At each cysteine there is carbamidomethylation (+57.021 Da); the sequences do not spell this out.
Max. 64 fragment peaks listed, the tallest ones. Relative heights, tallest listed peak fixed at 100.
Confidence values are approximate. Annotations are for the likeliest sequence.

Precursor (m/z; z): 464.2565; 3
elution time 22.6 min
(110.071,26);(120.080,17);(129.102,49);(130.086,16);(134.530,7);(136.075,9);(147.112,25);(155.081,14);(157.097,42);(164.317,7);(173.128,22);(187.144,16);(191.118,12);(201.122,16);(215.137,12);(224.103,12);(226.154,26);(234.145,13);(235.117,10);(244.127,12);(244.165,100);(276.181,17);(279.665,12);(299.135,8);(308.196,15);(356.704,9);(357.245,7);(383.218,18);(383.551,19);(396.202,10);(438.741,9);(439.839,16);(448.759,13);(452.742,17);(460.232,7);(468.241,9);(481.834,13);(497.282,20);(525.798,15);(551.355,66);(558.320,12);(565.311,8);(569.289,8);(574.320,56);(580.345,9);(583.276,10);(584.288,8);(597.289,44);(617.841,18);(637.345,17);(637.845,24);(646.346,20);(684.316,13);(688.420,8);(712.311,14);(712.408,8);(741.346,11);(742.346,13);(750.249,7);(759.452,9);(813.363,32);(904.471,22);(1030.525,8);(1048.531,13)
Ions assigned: 147.11 y1, 244.17 y2, 357.25 y3, 551.36 y5, 276.18 y5++, 688.42 y6, 759.45 y7, 448.76 y8++, 497.28 y9++, 525.80 y10++, 574.32 y11++, 383.22 y11+++, 617.84 y12++, 646.35 y13++, 157.10 b2, 244.13 b3, 130.09 y1-NH3, 226.15 y2-H2O, 637.35 y13-H2O++, 637.85 y13-NH3++, 460.23 b10-H2O++, 129.10 a2, 155.08 PG internal, 235.12 PH internal, 299.14 GSPG internal, 308.20 PPL internal, 597.29 PGPHAH internal, 110.07 immonium H, 383.55 y11+++ isotope
Candidate sequences:
- VGSPGPHAHPPLPK: confident
Mods: none | Molecular formula: C64H99N19O16 | Calculated mass: 1389.7517 Da | Share of listed intensity explained: 62% | Backbone bonds with an ion: 12 of 13 | Measured neutral mass: 1389.748 Da | Order taken from the database: none

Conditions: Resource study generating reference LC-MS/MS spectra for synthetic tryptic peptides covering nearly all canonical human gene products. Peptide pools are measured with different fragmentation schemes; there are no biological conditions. Recorded for this sample: run type: standard. Fragmentation | HCD. These are synthetic peptides, not a digest.